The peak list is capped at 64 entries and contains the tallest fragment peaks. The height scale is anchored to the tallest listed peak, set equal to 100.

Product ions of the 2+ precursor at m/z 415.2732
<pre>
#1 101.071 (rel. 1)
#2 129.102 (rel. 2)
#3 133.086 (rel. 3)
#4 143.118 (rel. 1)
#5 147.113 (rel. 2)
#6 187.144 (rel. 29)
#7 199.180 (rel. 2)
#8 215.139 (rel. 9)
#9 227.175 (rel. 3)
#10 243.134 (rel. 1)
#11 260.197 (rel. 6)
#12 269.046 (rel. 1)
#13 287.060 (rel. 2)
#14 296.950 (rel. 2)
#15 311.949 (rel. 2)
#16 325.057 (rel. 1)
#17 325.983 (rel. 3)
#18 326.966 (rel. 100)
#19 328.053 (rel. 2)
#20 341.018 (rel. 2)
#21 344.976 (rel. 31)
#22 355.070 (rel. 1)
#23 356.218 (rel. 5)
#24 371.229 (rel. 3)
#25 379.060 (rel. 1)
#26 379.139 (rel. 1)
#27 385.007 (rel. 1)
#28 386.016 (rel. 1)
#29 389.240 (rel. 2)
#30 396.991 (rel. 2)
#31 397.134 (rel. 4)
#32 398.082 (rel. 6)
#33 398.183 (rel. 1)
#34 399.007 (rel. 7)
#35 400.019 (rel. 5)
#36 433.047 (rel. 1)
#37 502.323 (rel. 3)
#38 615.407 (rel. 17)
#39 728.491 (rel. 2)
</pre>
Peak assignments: 147.113 y(1)+, 389.240 y(3)+, 502.323 y(4)+, 615.407 y(5)+, 215.139 b(2)+, 129.102 y(1)-H2O+, 371.229 y(3)-H2O+, 187.144 a(2)+, 356.218 int. LLE
First choice: LTLLLEK - more likely than not, 70%
Observed mass: 828.532 Da

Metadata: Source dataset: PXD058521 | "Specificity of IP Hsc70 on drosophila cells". The sample material stems from Drosophila melanogaster. The study checks the specificity of a polyclonal anti-Hsc70-4 antibody in Drosophila S2 cells. Proteins were immunoprecipitated with anti-Hsc70-4 or a control IgG from S2naive cells, which do not take up dsRNA, and from S2Xpress cells, which were adapted to protein-free medium and do take it up. Co-precipitated proteins were identified by LC-MS/MS. Conditions of this sample: material: cells. The sample was digested using trypsin. Acquisition: HCD on Q Exactive HF.